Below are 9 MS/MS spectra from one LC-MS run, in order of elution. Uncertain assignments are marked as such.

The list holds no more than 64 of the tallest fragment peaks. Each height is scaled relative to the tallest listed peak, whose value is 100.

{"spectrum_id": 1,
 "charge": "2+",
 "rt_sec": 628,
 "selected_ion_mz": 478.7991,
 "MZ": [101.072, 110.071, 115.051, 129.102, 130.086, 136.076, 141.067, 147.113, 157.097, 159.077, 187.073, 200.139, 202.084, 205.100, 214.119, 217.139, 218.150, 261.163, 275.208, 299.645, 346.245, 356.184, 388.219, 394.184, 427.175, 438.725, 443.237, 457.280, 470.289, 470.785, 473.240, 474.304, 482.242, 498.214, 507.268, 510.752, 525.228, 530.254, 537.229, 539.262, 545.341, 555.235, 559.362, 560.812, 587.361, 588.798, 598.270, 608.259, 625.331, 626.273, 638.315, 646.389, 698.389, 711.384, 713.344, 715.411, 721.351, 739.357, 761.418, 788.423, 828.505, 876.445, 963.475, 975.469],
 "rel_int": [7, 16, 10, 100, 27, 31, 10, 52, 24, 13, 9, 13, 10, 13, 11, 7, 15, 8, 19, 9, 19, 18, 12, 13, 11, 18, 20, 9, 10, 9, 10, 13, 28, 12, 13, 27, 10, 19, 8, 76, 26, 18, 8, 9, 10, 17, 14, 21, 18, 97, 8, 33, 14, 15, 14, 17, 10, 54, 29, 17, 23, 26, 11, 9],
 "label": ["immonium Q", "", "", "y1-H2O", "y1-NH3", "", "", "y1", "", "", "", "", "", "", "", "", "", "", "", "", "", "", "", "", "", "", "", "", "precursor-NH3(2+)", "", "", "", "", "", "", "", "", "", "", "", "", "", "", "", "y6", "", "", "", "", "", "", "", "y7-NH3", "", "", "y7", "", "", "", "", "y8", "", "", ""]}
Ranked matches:
  KLQGNGLVK: very likely
Modified residues: none; Precursor mass error: +2.3 ppm
Another precursor seems to contribute: TMGHAGAIVGGSDDTAQAKK/4 at m/z 479.49, with y2 275.21, y3 346.25, b4 427.18, y4 474.30, b5 498.21, y5 545.34, b6 555.24, b7 626.27, y6 646.39, b8 739.36, y7 761.42, y8 876.45, y9 963.48

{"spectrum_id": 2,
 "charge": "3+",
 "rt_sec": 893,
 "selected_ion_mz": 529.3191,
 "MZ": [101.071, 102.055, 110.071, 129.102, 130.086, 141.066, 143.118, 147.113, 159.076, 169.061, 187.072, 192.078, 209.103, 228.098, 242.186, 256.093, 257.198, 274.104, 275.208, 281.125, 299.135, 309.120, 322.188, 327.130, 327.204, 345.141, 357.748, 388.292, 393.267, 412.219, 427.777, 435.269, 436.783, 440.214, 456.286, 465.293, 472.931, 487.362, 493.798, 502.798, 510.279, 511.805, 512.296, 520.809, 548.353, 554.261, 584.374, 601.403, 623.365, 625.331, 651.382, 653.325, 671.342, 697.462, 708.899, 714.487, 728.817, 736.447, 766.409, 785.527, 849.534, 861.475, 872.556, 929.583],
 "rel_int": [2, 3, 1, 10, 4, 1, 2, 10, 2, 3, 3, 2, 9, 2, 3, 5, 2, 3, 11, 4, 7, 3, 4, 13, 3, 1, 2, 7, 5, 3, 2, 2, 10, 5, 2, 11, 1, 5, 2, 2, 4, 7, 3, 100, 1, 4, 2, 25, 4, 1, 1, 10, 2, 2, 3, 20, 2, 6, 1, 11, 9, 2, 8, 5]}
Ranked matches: not identified
Seems to contain ions of: EGSALNVIKK/2 at m/z 529.82, with y1 147.11, b2 187.07, b3 274.10, y2 275.21, b4 345.14, y3 388.29, y4 487.36, y5 601.40, y6 714.49, y7 785.53, y8 872.56, y9 929.58

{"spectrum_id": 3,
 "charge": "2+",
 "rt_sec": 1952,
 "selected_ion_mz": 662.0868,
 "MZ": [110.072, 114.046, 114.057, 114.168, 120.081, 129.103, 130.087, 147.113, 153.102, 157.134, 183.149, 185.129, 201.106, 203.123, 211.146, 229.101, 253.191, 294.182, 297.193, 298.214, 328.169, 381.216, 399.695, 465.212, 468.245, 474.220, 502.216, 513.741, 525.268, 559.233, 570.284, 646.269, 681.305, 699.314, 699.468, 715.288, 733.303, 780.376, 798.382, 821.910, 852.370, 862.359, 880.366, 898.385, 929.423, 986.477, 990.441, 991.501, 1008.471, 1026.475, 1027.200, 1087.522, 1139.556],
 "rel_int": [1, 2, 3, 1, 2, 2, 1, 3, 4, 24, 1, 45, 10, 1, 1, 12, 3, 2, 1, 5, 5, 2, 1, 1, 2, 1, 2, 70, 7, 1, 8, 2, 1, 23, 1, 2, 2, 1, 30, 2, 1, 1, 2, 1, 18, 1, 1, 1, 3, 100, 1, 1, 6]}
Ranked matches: no confident match

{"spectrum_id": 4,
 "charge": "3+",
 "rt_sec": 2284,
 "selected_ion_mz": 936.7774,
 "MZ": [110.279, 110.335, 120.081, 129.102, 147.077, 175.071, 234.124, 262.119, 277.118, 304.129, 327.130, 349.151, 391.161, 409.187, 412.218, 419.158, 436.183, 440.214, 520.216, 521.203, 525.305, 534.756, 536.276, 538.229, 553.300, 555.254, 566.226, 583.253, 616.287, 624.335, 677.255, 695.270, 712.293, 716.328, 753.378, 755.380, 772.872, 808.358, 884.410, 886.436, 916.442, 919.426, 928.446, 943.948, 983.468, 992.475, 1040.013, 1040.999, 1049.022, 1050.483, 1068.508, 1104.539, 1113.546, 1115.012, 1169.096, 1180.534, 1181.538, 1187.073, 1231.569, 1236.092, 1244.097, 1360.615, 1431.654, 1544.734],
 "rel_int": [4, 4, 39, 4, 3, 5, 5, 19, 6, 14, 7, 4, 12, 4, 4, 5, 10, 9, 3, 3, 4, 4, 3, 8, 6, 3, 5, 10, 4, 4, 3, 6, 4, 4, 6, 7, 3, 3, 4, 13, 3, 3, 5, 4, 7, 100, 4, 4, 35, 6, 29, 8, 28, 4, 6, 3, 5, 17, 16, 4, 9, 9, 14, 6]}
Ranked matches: unknown

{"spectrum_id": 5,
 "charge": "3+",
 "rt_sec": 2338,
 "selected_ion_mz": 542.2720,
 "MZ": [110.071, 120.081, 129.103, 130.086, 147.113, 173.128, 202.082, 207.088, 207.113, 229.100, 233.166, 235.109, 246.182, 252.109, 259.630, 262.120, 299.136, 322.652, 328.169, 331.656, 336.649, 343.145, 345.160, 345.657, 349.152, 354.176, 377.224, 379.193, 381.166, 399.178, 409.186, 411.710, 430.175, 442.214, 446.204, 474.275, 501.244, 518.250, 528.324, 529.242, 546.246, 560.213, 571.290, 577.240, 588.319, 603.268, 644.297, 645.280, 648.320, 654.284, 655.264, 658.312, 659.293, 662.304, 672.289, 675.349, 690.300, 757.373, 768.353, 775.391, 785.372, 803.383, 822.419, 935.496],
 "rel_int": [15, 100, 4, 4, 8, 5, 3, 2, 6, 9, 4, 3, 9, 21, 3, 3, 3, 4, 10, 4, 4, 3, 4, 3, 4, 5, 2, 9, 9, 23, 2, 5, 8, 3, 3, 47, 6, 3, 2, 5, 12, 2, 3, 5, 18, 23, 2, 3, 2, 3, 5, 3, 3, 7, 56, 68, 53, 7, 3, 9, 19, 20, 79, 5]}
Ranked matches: unknown

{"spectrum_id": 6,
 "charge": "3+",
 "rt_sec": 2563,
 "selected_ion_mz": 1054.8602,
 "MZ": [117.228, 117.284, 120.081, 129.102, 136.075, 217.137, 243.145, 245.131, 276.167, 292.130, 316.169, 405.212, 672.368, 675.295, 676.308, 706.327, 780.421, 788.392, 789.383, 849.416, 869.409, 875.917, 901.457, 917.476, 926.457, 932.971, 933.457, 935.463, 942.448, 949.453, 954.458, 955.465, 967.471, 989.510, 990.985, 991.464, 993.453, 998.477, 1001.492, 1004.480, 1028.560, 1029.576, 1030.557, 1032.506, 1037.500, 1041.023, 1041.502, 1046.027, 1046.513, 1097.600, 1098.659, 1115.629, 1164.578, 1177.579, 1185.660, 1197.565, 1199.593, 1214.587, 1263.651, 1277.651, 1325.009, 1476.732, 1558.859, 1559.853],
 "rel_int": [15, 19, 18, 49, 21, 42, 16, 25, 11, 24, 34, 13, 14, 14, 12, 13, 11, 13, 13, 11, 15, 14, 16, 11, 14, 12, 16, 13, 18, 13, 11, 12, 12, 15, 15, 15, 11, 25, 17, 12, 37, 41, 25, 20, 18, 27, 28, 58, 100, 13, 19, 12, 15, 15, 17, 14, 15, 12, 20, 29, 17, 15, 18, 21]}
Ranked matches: none found

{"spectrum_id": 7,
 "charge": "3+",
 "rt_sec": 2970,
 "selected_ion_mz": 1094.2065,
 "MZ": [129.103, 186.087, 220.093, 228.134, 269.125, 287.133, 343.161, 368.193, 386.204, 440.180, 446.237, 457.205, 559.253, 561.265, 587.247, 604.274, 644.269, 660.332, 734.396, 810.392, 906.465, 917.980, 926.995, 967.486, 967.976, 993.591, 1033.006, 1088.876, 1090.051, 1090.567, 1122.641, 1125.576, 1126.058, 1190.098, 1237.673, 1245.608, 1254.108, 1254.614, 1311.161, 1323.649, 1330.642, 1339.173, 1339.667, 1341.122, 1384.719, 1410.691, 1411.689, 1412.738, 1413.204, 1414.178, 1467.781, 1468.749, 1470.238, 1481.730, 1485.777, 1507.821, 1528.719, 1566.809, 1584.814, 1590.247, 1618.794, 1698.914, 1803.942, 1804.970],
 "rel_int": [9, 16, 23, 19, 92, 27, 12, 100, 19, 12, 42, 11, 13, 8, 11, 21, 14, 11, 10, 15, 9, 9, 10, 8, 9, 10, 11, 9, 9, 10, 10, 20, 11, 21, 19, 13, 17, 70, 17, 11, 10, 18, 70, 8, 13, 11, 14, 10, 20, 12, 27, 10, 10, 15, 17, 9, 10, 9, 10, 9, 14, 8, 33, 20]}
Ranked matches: no peptide assigned

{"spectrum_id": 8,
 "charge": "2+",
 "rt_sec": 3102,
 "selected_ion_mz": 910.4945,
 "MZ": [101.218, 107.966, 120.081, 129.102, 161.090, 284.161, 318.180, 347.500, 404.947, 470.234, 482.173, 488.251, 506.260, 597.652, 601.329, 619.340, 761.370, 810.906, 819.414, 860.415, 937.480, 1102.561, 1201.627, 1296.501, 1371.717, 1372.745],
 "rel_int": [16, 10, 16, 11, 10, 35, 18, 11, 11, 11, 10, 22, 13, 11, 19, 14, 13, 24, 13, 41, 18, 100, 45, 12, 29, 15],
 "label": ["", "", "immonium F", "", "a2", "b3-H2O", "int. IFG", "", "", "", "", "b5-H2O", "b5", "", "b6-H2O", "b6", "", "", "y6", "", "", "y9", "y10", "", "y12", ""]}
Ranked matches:
  TSIFGIVPSVTYNFKF: very likely
Modified residues: none; Precursor mass error: +10.3 ppm

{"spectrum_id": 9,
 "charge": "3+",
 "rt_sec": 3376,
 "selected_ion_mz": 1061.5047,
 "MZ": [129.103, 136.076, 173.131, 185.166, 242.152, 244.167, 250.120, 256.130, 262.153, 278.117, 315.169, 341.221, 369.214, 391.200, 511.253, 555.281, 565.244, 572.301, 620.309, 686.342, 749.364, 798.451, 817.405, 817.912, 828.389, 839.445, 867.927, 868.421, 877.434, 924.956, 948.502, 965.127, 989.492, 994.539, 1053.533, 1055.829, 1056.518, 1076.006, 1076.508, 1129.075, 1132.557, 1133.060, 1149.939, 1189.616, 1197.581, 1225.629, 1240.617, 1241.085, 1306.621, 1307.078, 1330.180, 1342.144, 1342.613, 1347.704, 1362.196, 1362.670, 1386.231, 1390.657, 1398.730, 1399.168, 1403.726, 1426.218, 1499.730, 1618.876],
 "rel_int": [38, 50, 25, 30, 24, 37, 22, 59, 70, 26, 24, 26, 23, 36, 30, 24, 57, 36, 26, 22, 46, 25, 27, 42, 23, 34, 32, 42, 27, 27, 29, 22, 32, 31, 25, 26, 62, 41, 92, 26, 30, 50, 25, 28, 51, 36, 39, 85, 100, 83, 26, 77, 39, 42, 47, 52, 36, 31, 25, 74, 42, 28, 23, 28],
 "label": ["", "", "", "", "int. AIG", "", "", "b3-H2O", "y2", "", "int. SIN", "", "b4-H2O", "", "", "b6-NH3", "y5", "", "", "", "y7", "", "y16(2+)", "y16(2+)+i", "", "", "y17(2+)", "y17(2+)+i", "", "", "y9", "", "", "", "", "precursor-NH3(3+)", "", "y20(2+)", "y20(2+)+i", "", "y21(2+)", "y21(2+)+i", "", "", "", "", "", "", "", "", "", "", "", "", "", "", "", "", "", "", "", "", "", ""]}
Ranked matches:
  VSSINAMSELC[+71.0371]EITGADVDEVAKAIGMDSR: very likely

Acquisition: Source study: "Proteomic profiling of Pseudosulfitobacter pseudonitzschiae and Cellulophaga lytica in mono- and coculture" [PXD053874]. Organisms in this study: Cellulophaga lytica and Pseudosulfitobacter pseudonitzschiae. Experimental condition: material: cells from agar colonies; medium: RMAR agar (1.2% agar). Digestion was done with trypsin. The instrument in this experiment was Orbitrap Exploris 480; ions were fragmented by HCD.